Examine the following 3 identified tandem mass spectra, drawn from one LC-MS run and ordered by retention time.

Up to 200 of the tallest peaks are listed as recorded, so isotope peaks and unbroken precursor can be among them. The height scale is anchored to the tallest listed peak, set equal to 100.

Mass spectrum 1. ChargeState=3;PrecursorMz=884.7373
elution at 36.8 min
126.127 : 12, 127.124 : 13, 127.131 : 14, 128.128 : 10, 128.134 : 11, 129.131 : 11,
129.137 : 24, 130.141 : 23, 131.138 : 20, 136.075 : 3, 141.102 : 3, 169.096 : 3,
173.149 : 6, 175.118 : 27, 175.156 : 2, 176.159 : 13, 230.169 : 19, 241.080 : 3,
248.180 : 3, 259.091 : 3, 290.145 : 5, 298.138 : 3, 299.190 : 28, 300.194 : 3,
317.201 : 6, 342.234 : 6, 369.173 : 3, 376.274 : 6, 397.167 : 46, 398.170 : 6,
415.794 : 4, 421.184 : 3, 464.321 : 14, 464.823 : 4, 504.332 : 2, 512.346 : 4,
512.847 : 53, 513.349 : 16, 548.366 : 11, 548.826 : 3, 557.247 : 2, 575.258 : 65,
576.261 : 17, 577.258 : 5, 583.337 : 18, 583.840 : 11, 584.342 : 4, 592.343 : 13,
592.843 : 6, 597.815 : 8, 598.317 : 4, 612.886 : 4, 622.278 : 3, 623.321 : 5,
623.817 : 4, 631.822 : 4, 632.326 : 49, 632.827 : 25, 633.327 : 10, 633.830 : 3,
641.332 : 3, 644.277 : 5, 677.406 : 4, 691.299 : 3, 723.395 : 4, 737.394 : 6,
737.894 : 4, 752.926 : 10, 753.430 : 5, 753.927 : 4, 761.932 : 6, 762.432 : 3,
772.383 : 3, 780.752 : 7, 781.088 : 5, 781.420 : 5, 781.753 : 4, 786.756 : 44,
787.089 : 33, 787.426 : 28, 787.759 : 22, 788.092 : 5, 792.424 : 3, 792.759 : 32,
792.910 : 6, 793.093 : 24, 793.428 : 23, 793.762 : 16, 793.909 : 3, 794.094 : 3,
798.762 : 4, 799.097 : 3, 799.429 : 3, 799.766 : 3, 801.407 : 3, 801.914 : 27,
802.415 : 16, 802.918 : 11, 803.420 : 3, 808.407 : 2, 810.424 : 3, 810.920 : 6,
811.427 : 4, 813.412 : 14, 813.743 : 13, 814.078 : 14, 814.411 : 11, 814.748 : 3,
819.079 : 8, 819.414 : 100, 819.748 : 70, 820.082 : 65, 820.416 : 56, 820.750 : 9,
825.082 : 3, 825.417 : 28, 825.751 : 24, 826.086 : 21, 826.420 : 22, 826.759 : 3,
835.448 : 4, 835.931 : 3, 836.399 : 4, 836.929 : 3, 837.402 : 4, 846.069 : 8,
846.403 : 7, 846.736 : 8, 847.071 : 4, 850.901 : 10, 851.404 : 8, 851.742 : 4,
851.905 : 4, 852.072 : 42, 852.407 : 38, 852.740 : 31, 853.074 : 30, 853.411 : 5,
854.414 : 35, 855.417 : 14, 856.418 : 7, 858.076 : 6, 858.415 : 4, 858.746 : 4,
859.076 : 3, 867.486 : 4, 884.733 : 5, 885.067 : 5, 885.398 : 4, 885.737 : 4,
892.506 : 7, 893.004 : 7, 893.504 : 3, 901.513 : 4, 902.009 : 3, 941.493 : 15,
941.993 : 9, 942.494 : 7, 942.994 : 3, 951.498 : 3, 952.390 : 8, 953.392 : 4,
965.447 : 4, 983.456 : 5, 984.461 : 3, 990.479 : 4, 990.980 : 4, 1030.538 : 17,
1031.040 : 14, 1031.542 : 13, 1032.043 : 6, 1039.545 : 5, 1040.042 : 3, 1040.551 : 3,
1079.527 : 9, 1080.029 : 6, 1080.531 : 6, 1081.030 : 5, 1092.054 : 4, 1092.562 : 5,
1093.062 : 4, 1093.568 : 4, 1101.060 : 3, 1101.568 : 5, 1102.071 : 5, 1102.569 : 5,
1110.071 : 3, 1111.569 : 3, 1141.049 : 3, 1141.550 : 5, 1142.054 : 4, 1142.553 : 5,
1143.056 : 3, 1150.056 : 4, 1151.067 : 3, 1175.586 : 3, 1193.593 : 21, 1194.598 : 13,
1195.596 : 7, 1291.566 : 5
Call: (tmt)-S(ph)PQSQK(tmt)S(ph)PLEPIS(ph)PGMDR
P(correct): 0.98
Close rivals: n/a
Formula: C98[13C]8H179N26[15N]2O42P3S
Precursor mass error: +1.0 ppm
Share of listed intensity explained: 39%
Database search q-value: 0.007
Species: Danio rerio
Fragment ions: 175.118 y1; 290.145 y2; 421.184 y3; 575.258 y5; 952.390 y8; 1291.566 y11; 397.167 b1; 622.278 b3; 597.815 b6++; 850.901 b10++; 557.247 y5-H2O; 644.277 y6-H3PO4; 854.414 y8-H3PO4; 983.456 y9-H3PO4; 1193.593 y11-H3PO4; 1079.527 y17-H3PO4++; 691.299 b4-H2O; 548.826 b6-H3PO4++; 632.326 b7-H3PO4++; 737.394 b9-H3PO4++; 801.914 b10-H3PO4++; 990.479 b13-H3PO4++; 369.173 a1; 852.072 precursor-H3PO4+++; 884.733 precursor+++; 230.169 cleaved tag; 126.127 reporter; 127.124 reporter; 127.131 reporter; 128.128 reporter; 128.134 reporter; 129.131 reporter; 129.137 reporter; 130.141 reporter; 131.138 reporter; 398.170 b1 iso1; 576.261 y5 iso1; 598.317 b6++ iso1; 632.827 b7-H3PO4++ iso1; 633.327 b7-H3PO4++ iso2; 633.830 b7-H3PO4++ iso3; 737.894 b9-H3PO4++ iso1; 802.415 b10-H3PO4++ iso1; 802.918 b10-H3PO4++ iso2; 803.420 b10-H3PO4++ iso3; 851.404 b10++ iso1; 851.905 b10++ iso2; 852.407 precursor-H3PO4+++ iso1; 852.740 precursor-H3PO4+++ iso2; 853.074 precursor-H3PO4+++ iso3; 855.417 y8-H3PO4 iso1; 856.418 y8-H3PO4 iso2; 885.067 precursor+++ iso1; 885.398 precursor+++ iso2; 885.737 precursor+++ iso3; 953.392 y8 iso1; 984.461 y9-H3PO4 iso1; 990.980 b13-H3PO4++ iso1; 1080.029 y17-H3PO4++ iso1; 1080.531 y17-H3PO4++ iso2; 1081.030 y17-H3PO4++ iso3; 1194.598 y11-H3PO4 iso1; 1195.596 y11-H3PO4 iso2

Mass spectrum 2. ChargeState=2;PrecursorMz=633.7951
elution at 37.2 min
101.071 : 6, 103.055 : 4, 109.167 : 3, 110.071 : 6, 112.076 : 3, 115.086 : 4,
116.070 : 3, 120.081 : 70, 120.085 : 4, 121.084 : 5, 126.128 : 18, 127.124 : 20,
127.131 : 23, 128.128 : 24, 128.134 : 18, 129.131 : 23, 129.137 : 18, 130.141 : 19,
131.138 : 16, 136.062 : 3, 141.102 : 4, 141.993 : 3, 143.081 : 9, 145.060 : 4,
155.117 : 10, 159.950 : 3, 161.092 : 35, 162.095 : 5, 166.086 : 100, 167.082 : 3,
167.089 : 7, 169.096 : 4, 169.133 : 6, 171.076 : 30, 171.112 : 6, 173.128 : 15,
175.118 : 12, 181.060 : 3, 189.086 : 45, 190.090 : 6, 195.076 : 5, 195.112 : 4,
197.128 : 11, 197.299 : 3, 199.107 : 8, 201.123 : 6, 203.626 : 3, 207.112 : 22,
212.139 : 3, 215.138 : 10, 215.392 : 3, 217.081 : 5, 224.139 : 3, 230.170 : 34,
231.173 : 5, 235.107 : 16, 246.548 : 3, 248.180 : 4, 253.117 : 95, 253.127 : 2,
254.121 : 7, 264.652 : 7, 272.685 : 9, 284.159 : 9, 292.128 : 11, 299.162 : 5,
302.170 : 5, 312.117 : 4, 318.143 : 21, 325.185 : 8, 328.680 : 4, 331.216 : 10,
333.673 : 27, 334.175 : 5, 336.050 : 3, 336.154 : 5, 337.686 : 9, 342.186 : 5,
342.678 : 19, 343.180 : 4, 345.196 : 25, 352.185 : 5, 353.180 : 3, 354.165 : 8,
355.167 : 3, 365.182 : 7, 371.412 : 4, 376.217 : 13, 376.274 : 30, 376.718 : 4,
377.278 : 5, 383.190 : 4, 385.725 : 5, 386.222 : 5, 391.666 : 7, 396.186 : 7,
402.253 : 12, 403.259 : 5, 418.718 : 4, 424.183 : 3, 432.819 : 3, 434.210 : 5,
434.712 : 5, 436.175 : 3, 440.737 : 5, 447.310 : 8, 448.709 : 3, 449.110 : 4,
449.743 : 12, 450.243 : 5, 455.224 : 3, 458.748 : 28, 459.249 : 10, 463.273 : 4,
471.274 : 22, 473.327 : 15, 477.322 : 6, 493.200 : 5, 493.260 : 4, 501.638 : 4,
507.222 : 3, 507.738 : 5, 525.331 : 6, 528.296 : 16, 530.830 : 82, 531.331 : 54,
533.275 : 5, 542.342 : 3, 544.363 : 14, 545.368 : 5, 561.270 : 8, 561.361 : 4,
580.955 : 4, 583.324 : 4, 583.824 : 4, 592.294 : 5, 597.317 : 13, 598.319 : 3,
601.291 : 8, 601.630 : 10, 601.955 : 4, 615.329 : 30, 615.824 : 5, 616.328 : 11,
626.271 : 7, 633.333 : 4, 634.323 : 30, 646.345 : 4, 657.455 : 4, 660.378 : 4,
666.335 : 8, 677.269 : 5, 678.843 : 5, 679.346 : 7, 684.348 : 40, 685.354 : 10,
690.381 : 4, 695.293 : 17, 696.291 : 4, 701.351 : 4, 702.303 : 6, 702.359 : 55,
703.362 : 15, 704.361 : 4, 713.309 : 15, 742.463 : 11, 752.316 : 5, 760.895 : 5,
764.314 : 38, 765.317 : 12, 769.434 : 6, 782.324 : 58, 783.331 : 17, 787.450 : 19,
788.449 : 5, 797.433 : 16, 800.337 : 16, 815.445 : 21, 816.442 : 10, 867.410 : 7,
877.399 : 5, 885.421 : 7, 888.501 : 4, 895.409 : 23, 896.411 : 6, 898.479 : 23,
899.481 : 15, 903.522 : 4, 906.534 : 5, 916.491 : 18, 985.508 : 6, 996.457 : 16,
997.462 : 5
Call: (tmt)-TAS(ph)GSSITSF
P(correct): 0.99
Close rivals: n/a
Formula: C48[13C]4H85N11[15N]O22P
Precursor mass error: +1.0 ppm
Share of listed intensity explained: 42%
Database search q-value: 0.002
Species: Danio rerio
Termini: one end was not made by the enzyme
Fragment ions: 166.086 y1; 253.117 y2; 354.165 y3; 331.216 b1; 402.253 b2; 626.271 b4; 713.309 b5; 800.337 b6; 235.107 y2-H2O; 336.154 y3-H2O; 471.274 b3-H3PO4; 528.296 b4-H3PO4; 615.329 b5-H3PO4; 695.293 b5-H2O; 702.359 b6-H3PO4; 782.324 b6-H2O; 815.445 b7-H3PO4; 895.409 b7-H2O; 916.491 b8-H3PO4; 996.457 b8-H2O; 284.159 int. SIT-H2O; 302.170 int. SIT; 120.081 Imm-F; 230.170 cleaved tag; 126.128 reporter; 127.124 reporter; 127.131 reporter; 128.128 reporter; 128.134 reporter; 129.131 reporter; 129.137 reporter; 130.141 reporter; 131.138 reporter; 121.084 Imm-F iso1; 167.089 y1 iso1; 231.173 cleaved tag iso1; 254.121 y2 iso1; 355.167 y3 iso1; 403.259 b2 iso1; 616.328 b5-H3PO4 iso1; 696.291 b5-H2O iso1; 703.362 b6-H3PO4 iso1; 704.361 b6-H3PO4 iso2; 783.331 b6-H2O iso1; 816.442 b7-H3PO4 iso1; 896.411 b7-H2O iso1; 997.462 b8-H2O iso1

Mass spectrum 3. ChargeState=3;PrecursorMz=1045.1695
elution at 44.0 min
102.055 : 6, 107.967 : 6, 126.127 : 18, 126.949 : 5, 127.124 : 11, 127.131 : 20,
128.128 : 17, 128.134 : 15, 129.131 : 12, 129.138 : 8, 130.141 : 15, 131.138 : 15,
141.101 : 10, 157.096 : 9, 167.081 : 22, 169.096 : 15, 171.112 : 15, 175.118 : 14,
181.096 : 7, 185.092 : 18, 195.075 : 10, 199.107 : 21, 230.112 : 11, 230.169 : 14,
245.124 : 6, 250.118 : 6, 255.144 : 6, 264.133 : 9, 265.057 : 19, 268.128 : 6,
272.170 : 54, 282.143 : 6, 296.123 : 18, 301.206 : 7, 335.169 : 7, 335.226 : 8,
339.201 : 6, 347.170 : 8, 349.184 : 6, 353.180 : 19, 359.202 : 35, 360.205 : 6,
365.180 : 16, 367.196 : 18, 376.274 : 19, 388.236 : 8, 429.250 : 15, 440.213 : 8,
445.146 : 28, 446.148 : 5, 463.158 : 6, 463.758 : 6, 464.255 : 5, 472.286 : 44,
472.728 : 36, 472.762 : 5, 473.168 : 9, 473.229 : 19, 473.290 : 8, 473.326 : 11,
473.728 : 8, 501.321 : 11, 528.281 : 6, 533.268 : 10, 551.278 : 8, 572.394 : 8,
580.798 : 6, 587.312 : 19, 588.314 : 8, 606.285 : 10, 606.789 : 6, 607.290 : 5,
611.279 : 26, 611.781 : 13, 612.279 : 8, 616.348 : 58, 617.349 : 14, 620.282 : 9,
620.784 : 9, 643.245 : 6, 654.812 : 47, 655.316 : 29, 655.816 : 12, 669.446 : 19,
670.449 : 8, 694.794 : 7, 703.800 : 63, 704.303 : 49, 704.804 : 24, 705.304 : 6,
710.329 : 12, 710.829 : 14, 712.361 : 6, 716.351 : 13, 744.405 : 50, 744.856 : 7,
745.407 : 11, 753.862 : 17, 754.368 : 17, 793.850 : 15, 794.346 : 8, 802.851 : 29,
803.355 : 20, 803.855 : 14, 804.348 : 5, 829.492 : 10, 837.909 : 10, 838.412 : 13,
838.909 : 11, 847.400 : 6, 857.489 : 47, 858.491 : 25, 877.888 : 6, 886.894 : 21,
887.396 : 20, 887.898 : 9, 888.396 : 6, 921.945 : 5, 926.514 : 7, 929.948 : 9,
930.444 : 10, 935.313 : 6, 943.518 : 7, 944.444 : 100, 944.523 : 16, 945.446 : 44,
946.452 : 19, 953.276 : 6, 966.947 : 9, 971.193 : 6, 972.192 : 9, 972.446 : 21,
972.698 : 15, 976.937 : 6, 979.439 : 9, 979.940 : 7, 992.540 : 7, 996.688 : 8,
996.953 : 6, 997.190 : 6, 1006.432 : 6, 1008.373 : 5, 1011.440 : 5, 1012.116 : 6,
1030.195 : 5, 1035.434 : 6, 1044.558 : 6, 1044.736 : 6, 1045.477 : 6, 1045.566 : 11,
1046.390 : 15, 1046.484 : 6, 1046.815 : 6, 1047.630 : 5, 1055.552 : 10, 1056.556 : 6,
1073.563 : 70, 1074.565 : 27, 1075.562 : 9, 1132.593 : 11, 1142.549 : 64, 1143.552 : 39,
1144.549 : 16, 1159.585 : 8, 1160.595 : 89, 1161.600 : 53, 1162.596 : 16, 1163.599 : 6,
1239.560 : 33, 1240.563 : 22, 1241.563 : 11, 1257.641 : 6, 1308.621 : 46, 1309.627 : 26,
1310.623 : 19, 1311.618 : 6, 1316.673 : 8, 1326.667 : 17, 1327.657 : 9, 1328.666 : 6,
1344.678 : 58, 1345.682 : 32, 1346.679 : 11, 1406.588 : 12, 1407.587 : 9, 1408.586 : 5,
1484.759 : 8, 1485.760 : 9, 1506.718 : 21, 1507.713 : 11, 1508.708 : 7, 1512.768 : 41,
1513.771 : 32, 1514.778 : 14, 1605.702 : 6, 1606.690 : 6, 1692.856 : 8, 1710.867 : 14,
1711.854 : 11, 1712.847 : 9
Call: (tmt)-GTLDQLSESPSP(ox)APT(ph)PSPTPMEDISPR at M+1
P(correct): 0.95
Close rivals: n/a
Formula: C127[13C]4H212N32[15N]O51PS
Share of listed intensity explained: 62%
Species: Danio rerio
Fragment ions: 175.118 y1; 272.170 y2; 359.202 y3; 472.286 y4; 587.312 y5; 716.351 y6; 847.400 y7; 944.444 y8; 472.728 y8++; 1142.549 y10; 802.851 y14++; 388.236 b2; 501.321 b3; 616.348 b4; 744.405 b5; 857.489 b6; 944.523 b7; 1073.563 b8; 1160.595 b9; 1257.641 b10; 1344.678 b11; 255.144 y2-NH3; 606.285 y11-H2O++; 1308.621 y12-H2O; 654.812 y12-H2O++; 1506.718 y14-H3PO4; 753.862 y14-H3PO4++; 793.850 y14-H2O++; 926.514 b7-H2O; 1055.552 b8-H2O; 1326.667 b11-H2O; 473.326 a3; 829.492 a6; 1045.566 a8; 1132.593 a9; 141.101 int. AP-CO; 157.096 int. SP-CO; 167.081 int. SP-H2O; 169.096 int. AP; 171.112 int. PT-CO; 181.096 int. PT-H2O; 185.092 int. SP; 199.107 int. PT; 282.143 int. P(ox)AP; 463.158 int. P(ox)APT(ph); 473.168 int. PMED; 611.279 int. PSPTPM; 102.055 Imm-E; 230.169 cleaved tag; 126.127 reporter; 127.124 reporter; 127.131 reporter; 128.128 reporter; 128.134 reporter; 129.131 reporter; 129.138 reporter; 130.141 reporter; 131.138 reporter; 360.205 y3 iso1; 473.229 y8++ iso1; 473.728 y8++ iso2; 588.314 y5 iso1; 606.789 y11-H2O++ iso1; 607.290 y11-H2O++ iso2; 612.279 int. PSPTPM iso1; 617.349 b4 iso1; 655.316 y12-H2O++ iso1; 655.816 y12-H2O++ iso2; 745.407 b5 iso1; 754.368 y14-H3PO4++ iso1; 794.346 y14-H2O++ iso1; 803.355 y14++ iso1; 803.855 y14++ iso2; 858.491 b6 iso1; 945.446 y8 iso1; 946.452 y8 iso2; 1056.556 b8-H2O iso1; 1074.565 b8 iso1; 1075.562 b8 iso2; 1143.552 y10 iso1; 1144.549 y10 iso2; 1161.600 b9 iso1; 1162.596 b9 iso2; 1163.599 b9 iso3; 1309.627 y12-H2O iso1; 1310.623 y12-H2O iso2; 1311.618 y12-H2O iso3; 1345.682 b11 iso1; 1346.679 b11 iso2; 1507.713 y14-H3PO4 iso1; 1508.708 y14-H3PO4 iso2

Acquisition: The sample material stems from Danio rerio. Experimental condition: material: liver; extract: IMAC phosphopeptide enrichment; tmt mix: wild type and elovl6 knockout livers. Peptides were generated by digestion with trypsin. Precursors were fragmented using HCD; instrument: Q Exactive Plus.